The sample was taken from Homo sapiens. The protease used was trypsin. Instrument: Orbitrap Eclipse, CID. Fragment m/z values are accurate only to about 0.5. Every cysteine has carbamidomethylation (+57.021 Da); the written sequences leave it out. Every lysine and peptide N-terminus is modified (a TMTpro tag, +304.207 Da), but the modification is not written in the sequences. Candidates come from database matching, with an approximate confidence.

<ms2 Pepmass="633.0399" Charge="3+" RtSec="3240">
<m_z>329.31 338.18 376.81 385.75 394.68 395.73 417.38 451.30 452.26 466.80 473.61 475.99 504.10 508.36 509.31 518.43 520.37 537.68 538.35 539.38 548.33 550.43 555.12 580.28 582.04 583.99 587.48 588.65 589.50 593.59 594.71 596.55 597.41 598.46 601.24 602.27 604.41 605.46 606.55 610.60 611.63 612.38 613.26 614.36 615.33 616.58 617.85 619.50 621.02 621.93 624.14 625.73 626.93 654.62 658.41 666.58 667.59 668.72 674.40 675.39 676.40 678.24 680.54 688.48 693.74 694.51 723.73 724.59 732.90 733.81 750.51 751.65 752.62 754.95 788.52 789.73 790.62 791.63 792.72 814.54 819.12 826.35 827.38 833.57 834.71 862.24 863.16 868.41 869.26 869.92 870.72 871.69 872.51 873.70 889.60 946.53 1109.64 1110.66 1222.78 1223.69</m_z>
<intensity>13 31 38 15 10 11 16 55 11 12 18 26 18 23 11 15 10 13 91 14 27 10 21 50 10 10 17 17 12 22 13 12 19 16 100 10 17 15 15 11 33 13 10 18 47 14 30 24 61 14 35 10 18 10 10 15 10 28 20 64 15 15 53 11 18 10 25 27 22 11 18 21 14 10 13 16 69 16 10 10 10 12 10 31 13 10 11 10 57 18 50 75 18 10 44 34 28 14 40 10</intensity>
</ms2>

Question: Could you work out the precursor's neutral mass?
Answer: Mass (neutral) 1896.098 Da, computed as (m/z − 1.00728) × 3.

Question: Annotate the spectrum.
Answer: 338.18 [y3(2+)], 417.38 [b6(2+)], 451.30 [y1], 452.26 [y1 iso1], 520.37 [y2-H2O], 538.35 [y2], 539.38 [y2 iso1], 604.41 [b3], 611.63 [b9(2+)], 658.41 [y3-NH3], 675.39 [y3], 676.40 [y3 iso1], 680.54 [b10(2+)], 788.52 [y4], 833.57 [b6], 834.71 [b6 iso1], 946.53 [b7], 1109.64 [b8], 1110.66 [b8 iso1], 1222.78 [b9], 1223.69 [b9 iso1]

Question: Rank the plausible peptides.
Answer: ELGTAGLYLHSK, secure, 99%

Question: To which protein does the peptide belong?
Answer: Isoform 3 of Microtubule-associated protein 4 (MAP4, P27816-3), residues 412 to 423.

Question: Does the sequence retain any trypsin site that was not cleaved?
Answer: No site was missed.

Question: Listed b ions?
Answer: b3, b6, b7, b8, b9 and b10.